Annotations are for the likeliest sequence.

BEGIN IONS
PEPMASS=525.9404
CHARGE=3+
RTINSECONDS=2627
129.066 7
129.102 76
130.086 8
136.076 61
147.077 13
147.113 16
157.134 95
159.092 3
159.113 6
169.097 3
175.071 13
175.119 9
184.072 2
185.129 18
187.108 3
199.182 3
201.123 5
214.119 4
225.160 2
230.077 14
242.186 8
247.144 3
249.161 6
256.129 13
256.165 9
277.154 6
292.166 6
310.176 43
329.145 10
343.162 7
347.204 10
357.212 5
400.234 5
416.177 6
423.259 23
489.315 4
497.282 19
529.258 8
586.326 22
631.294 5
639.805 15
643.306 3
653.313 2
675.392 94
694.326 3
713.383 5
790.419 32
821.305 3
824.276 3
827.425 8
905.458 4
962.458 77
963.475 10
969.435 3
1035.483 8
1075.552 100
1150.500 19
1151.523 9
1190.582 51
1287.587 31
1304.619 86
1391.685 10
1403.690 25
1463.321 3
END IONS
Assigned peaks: 147.113 y1 | 310.176 y2 | 423.259 y3 | 586.326 y4 | 1035.483 y8 | 1150.500 y9 | 639.805 y10 2+ | 1391.685 y11 | 185.129 b2 | 713.383 b7 | 827.425 b8 | 129.102 y1-H2O | 130.086 y1-NH3 | 292.166 y2-H2O | 147.077 y2-NH3 2+ | 631.294 y10-NH3 2+ | 157.134 a2 | 357.212 internal-LKD | 416.177 internal-KDGD | 136.076 Y immonium
Best match: AILKDGDNYYIYK (99%)
Modifications: none
Calculated monoisotopic mass: 1574.7981 Da
Share of listed intensity explained: 39%
Bond coverage: 10 of 12
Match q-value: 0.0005
Precursor neutral mass: 1574.799 Da
Residues whose order the peaks leave open: A1-I2, G6-D7

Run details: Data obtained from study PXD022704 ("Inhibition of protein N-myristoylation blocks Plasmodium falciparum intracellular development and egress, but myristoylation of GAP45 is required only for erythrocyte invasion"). Species of origin: Plasmodium falciparum 3D7. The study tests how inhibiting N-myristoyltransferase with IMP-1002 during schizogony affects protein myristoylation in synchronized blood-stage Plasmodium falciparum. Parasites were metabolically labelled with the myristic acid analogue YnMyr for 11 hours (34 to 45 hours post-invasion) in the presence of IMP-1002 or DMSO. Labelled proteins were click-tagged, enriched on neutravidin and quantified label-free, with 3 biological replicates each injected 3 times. Conditions of this sample: strain: 3D7; material: schizont-stage parasites (saponin-lysed infected erythrocytes); treatment: vehicle (DMSO); time: 11 hours labelling, 34 to 45 hours post-invasion; medium: RPMI 1640 with Albumax II; extract: YnMyr-labelled proteins, neutravidin enriched. Proteolytic enzyme: trypsin. Spectra were acquired on Q Exactive.